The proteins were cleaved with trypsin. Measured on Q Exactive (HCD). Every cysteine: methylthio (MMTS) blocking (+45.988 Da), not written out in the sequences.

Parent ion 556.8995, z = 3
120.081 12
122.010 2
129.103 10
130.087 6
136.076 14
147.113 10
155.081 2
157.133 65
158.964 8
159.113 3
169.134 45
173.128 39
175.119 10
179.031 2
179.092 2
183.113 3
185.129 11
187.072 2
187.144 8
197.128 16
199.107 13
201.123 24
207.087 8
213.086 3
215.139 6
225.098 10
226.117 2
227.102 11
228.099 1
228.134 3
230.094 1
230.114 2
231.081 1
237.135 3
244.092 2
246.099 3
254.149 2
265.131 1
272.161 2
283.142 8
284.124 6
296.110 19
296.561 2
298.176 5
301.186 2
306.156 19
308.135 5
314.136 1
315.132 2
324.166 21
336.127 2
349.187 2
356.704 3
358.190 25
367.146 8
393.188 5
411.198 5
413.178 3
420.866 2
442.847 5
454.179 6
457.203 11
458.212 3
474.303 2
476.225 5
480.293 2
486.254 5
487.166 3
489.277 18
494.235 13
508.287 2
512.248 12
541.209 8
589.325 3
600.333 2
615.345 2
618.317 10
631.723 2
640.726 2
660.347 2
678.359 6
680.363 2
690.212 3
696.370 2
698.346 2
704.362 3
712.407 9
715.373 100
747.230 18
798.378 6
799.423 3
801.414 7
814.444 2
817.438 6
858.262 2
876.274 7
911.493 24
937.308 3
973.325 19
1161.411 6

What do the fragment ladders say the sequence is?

Precursor: m/z 556.8995; charge: 3+; neutral mass: 1667.677 Da.

y ladder as read from the C-terminus, with water plus a proton (19.018) as the base:
y1 147.113: +128.095 = K
y2 296.110: +148.997 = C(+45.99)
y3 367.146: +71.036 = A
y4 454.179: +87.033 = S
y5 541.209: +87.030 = S
y6 690.212: +149.003 = C(+45.99)
y7 747.230: +57.018 = G
y8 876.274: +129.044 = E
y9 973.325: +97.051 = P
y11 1161.411: +188.086 = a gap, perhaps S + T
The gap from the last y ion to the whole peptide (MH+) is 507.27, which corresponds to an unassigned stretch

b series from the N-terminal end, starting value H+ (1.007):
b2 185.129: +184.122 = a gap, perhaps A + L/I
b3 272.161: +87.032 = S
b5 508.287: +236.126 = a gap, perhaps H + V
b7 696.370: +188.083 = a gap, perhaps S + T

Partial sequence: {184.122}S{236.126}{188.083}PEGCSSACK.

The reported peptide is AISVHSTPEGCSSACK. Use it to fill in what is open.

- AI: calculated 184.121, observed 184.122
- VH: calculated 236.127, observed 236.126
- ST: calculated 188.080, observed 188.083
Whole peptide: calculated 1667.678 Da, measured 1667.677.

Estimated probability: 99%
Fragment assignments: 129.103 y1-H2O | 130.087 y1-NH3 | 147.113 y1 | 157.133 a2 | 185.129 b2 | 254.149 b3-H2O | 272.161 b3 | 284.124 int(PEG) | 296.110 y2 | 306.156 int(SVH-H2O) | 324.166 int(SVH) | 367.146 y3 | 411.198 int(SVHS) | 454.179 y4 | 480.293 a5 | 487.166 y9²⁺ | 508.287 b5 | 541.209 y5 | 640.726 y12-H2O²⁺ | 678.359 b7-H2O | 690.212 y6 | 696.370 b7 | 747.230 y7 | 858.262 y8-H2O | 876.274 y8 | 973.325 y9 | 1161.411 y11